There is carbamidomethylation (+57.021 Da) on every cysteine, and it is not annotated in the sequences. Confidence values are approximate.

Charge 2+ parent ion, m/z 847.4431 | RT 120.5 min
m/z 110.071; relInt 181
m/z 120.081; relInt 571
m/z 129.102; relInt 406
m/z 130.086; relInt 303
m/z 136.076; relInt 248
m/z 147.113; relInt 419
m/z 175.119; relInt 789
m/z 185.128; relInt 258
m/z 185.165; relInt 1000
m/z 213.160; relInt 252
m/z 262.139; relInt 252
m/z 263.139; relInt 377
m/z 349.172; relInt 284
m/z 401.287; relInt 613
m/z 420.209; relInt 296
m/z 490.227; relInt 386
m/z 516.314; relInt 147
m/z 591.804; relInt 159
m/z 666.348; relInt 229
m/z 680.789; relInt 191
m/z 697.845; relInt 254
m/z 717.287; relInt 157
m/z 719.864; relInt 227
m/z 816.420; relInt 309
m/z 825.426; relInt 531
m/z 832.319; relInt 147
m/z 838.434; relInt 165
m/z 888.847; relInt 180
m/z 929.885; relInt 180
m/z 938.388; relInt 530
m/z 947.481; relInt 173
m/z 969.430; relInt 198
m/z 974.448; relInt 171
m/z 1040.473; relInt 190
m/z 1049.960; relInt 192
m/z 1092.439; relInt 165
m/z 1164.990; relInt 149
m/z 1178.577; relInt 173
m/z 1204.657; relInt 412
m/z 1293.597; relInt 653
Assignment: IAAPDYVPTVEDILR plus a sodium ion in place of a proton (+21.982 Da), site not determined [weak, 40%]
Observed mass: 1692.872 Da
Peak identities: 175.119 y1 | 401.287 y3 | 516.314 y4 | 1204.657 y10 | 719.864 y12^2 | 185.128 b2 | 490.227 b5 | 1178.577 b11 | 1293.597 b12 | 838.434 parent-H2O^2 | 136.076 imm Y

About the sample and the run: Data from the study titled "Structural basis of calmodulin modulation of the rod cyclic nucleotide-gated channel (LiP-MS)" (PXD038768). Species of origin: Bos taurus. Limited proteolysis coupled to mass spectrometry (LiP-MS) was used to map structural changes in the rod cyclic nucleotide-gated channel when it binds calmodulin, directly in native bovine rod outer segment membranes. Membrane suspensions were incubated with increasing amounts of calmodulin (0-3 ug) and briefly digested with proteinase K (LiP), or mock-treated with water as trypsin-only controls, in quadruplicates. Sample conditions: material: rod outer segment membranes. Proteolysis: trypsin. The instrument in this experiment was Orbitrap Exploris 480; ions were fragmented by HCD.